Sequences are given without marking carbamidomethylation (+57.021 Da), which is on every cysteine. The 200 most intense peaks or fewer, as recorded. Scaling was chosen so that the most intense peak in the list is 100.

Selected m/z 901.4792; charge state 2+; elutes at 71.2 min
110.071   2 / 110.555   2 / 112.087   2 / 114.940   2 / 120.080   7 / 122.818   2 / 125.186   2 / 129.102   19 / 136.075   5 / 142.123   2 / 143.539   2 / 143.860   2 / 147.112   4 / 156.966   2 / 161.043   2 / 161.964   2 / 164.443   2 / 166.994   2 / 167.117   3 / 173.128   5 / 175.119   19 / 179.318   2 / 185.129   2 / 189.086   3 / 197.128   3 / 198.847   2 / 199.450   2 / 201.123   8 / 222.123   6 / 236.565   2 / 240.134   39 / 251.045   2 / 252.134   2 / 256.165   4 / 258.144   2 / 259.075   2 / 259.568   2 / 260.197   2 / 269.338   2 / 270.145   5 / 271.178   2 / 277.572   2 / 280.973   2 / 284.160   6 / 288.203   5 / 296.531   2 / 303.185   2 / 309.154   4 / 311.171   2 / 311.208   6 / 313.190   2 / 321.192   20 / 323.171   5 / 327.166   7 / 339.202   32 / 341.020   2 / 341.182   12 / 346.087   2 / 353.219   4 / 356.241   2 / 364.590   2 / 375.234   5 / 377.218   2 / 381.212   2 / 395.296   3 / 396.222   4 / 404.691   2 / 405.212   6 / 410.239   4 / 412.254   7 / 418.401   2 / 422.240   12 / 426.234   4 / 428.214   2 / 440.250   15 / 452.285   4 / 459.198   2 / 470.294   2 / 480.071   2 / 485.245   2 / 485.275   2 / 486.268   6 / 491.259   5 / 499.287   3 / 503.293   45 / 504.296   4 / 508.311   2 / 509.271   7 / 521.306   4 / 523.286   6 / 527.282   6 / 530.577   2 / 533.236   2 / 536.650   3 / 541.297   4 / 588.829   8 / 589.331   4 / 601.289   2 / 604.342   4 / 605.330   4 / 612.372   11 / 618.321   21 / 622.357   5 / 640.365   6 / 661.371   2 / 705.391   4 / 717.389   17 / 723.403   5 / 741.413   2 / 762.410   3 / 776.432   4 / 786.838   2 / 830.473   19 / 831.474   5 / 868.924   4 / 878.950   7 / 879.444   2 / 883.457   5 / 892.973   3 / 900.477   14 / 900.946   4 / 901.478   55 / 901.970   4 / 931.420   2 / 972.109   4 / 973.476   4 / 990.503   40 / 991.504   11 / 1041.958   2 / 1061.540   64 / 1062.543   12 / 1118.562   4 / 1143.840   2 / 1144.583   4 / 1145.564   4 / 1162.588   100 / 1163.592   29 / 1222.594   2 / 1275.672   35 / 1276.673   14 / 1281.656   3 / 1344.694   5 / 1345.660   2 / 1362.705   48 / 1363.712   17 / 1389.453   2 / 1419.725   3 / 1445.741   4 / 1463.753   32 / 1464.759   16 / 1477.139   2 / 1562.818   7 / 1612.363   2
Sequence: (-17.03)-QKVTSLTACLVDQSLR
How sure: almost certain, 99%
Not ruled out: n/a
Modified residues: cyclisation to pyroglutamate on the N-terminus
Formula: C76H132N22O26S
Matched intensity: 72%
Bond coverage: 14 of 15
Protein match: Thy-1 membrane glycoprotein (THY1, P04216)
Protein's organism: Homo sapiens
Neutral mass: 1800.944 Da
Stretches of unproven order: Q1-K2
Explained peaks: 175.119 (y1); 288.203 (y2); 375.234 (y3); 503.293 (y4); 618.321 (y5); 717.389 (y6); 830.473 (y7); 990.503 (y8); 1061.540 (y9); 1162.588 (y10); 1275.672 (y11); 1362.705 (y12); 1463.753 (y13); 1562.818 (y14); 240.134 (b2); 339.202 (b3); 440.250 (b4); 527.282 (b5); 640.365 (b6); 741.413 (b7); 271.178 (y2-NH3); 486.268 (y4-NH3); 601.289 (y5-NH3); 973.476 (y8-NH3); 1144.583 (y10-H2O); 1145.564 (y10-NH3); 1344.694 (y12-H2O); 1445.741 (y13-H2O); 222.123 (b2-H2O); 321.192 (b3-H2O); 422.240 (b4-H2O); 509.271 (b5-H2O); 622.357 (b6-H2O); 723.403 (b7-H2O); 1281.656 (b12-H2O); 311.208 (a3); 412.254 (a4); 499.287 (a5); 612.372 (a6); 901.478 (parent^2); 173.128 (internal-VT-CO); 189.086 (internal-TS); 201.123 (internal-VT); 112.087 (immonium R-NH3); 504.296 (y4 13C); 831.474 (y7 13C); 991.504 (y8 13C); 1062.543 (y9 13C); 1163.592 (y10 13C); 1276.673 (y11 13C); 1363.712 (y12 13C); 1464.759 (y13 13C)

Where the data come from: The specimen is from Homo sapiens. Experimental condition: clinical group: histologically normal; time: adult; material: frontal cortex; extract: basic reversed-phase peptide fractionation; method: basic reversed-phase fractionation, LTQ Orbitrap Elite; fraction: 10. The technique used to fragment the peptides was HCD.